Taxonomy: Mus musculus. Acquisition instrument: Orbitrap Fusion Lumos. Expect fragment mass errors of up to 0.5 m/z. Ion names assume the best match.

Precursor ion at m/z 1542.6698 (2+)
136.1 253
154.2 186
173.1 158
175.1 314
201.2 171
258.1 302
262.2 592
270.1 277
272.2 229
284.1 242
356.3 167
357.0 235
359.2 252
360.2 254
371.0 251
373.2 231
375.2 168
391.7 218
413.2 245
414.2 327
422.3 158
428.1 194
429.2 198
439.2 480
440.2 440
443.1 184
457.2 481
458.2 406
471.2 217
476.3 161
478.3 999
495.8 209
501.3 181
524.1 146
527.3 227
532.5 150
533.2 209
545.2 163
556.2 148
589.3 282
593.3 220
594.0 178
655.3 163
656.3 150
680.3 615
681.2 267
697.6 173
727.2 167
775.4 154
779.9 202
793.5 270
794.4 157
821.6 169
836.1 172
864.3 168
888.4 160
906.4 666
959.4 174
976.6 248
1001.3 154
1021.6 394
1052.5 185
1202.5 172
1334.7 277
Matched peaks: no assignments
Best hit: none found
Measured neutral mass: 3083.325 Da